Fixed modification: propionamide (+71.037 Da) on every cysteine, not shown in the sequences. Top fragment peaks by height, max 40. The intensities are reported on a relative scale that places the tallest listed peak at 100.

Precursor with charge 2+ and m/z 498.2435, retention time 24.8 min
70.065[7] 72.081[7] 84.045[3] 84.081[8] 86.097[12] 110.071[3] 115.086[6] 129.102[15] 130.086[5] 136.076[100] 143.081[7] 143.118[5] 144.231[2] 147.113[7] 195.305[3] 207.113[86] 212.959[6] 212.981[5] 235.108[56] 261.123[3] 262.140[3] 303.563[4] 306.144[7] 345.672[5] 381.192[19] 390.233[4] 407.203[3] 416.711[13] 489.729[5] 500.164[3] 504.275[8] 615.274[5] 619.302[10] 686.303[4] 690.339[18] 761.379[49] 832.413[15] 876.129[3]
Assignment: YAAADNKDK
Chance of being right: 0.99
Molecular formula: C42H66N12O16 | Intensity explained: 85% | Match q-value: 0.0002 | Observed mass: 994.472 Da | Termini: one end was not made by the enzyme
Peak labels:
- 84.08: imm. K-NH3
- 115.09: int(AA-CO)
- 129.10: y1-H2O
- 130.09: y1-NH3
- 136.08: imm. Y
- 143.08: int(AA)
- 147.11: y1
- 207.11: a2
- 235.11: b2
- 262.14: y2
- 306.14: b3
- 345.67: y6 2+
- 381.19: y7 2+
- 390.23: y3
- 416.71: y8 2+
- 489.73: p-NH3 2+
- 504.28: y4
- 619.30: y5
- 690.34: y6
- 761.38: y7
- 832.41: y8

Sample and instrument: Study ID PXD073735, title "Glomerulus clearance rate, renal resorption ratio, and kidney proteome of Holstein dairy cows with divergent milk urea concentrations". The analysed material came from Bos taurus. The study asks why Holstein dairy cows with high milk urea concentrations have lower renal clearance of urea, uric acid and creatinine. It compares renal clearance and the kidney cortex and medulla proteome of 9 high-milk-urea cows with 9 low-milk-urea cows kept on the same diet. The sample: strain: German Holstein; material: kidney cortex and medulla; medium: total mixed ration, 15% crude protein. enzyme=trypsin. MS used: Q Exactive HF.